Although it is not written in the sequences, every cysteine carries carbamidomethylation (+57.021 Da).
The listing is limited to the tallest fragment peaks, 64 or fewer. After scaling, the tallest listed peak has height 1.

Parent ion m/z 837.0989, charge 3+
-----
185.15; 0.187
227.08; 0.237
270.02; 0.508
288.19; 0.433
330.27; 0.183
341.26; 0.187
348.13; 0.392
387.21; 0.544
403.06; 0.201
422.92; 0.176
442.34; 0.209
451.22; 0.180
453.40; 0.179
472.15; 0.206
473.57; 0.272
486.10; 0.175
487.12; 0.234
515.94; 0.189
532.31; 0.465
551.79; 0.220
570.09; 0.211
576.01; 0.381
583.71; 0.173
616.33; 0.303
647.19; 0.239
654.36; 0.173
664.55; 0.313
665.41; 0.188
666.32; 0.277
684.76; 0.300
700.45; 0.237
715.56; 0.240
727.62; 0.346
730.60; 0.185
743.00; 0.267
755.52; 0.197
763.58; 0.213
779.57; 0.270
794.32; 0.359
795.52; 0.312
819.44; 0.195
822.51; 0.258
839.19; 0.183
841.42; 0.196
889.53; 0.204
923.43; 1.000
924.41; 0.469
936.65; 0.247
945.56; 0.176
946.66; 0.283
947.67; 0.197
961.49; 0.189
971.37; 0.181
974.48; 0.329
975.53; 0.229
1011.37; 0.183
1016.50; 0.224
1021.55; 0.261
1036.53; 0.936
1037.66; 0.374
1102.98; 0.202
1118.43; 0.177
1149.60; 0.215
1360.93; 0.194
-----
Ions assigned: {"y3": 348.13, "y5": 532.31, "y6": 647.19, "y7": 794.32, "y8": 923.43, "y9": 1036.53, "y10": 1149.60, "b3": 288.19, "b4": 387.21, "b9": 889.53, "y8 isotope": 924.41, "y9 isotope": 1037.66}
Hits: {"TSVVIGGFQLEDNLIEFDLASNK": "90%"}
Mass error: +0.0 ppm | Cleavages seen: 10 of 22 | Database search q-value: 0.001

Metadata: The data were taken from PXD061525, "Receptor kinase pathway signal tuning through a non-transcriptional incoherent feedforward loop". The sample comes from Arabidopsis thaliana. Sample details: treatment: CLE45 peptide; material: roots; dose: 20 nM; time: 3 h treatment; extract: anti-GFP immunoprecipitate, gel lane 15-250 kDa. The digestion used trypsin. Data were collected on Orbitrap Fusion. Fragment m/z values are accurate only to about 0.5.